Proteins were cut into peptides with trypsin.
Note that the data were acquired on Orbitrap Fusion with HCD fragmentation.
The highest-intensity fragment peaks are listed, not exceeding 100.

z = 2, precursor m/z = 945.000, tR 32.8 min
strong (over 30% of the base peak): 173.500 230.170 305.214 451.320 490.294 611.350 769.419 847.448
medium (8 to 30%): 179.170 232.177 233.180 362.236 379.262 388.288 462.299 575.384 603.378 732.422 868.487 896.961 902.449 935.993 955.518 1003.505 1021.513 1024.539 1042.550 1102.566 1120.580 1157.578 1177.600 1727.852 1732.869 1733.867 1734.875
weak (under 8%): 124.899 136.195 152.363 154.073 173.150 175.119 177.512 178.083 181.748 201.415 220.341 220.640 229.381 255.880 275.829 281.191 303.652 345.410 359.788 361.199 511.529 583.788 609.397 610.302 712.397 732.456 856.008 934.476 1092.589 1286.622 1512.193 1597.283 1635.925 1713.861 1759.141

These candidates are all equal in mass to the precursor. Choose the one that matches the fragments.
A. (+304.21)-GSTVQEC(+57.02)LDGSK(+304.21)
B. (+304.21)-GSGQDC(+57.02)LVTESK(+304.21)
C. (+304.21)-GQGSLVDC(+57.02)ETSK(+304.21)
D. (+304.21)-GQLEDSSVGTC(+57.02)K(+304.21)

D.

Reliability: very high
Peak assignments: 451.320 [y1], 611.350 [y2], 712.397 [y3], 769.419 [y4], 868.487 [y5], 955.518 [y6], 1042.550 [y7], 1157.578 [y8], 1286.622 [y9], 362.236 [b1], 490.294 [b2], 603.378 [b3], 732.422 [b4], 847.448 [b5], 934.476 [b6], 1021.513 [b7], 1120.580 [b8], 1177.600 [b9], 1024.539 [y7-H2O], 1003.505 [b7-H2O], 1102.566 [b8-H2O], 462.299 [a2], 575.384 [a3], 1092.589 [a8], 935.993 [precursor-H2O 2+], 305.214 [cleaved tag]